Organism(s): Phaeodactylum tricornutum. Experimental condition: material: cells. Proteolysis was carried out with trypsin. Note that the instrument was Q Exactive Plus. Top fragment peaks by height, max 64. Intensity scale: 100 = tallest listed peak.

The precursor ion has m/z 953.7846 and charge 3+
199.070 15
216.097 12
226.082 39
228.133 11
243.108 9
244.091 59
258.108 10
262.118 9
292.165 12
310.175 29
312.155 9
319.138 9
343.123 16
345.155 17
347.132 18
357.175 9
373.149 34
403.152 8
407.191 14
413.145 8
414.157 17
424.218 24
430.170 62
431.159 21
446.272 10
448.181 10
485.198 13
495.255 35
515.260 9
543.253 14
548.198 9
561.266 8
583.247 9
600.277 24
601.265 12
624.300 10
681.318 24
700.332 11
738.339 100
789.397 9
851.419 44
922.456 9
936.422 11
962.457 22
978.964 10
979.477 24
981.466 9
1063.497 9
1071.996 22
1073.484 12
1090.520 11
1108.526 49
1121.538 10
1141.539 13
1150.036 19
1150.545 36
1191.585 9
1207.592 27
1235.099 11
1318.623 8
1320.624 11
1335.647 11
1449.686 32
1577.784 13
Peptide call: ENFGLGVGEDTYKNQVEQLGGEANYK (confidence 99%)
PTMs: none
Theoretical neutral mass: 2858.3359 Da
Error: -1.4 ppm
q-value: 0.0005
Neutral mass: 2858.332 Da
Order not fixed by the main ion series: E1-N2, G8-E9, D10-Y12, Y25-K26
Peak annotations: 216.097: a2 | 226.082: b2-18 | 228.133: int. QV | 243.108: int. NQ | 244.091: b2 | 258.108: int. EQ | 262.118: int. NF | 292.165: y2-18 | 310.175: y2 | 319.138: int. NFG | 357.175: int. QVE | 373.149: b3-18 | 407.191: y3-17 | 424.218: y3 | 430.170: b4-18 | 431.159: b4-17 | 448.181: b4 | 495.255: y4 | 543.253: b5-18 | 561.266: b5 | 600.277: b6-18 | 601.265: b6-17 | 624.300: y5 | 681.318: y6 | 700.332: b7-17 | 738.339: y7 | 789.397: y14(2+) | 851.419: y8 | 962.457: y9-17 | 978.964: y17(2+) | 979.477: y9 | 1071.996: y19(2+) | 1090.520: y10-18 | 1108.526: y10 | 1121.538: y20(2+) | 1141.539: y21-17(2+) | 1150.036: y21(2+) | 1150.545: y21(2+) iso1 | 1207.592: y11 | 1235.099: y23(2+) | 1318.623: y12-17 | 1335.647: y12 | 1449.686: y13 | 1577.784: y14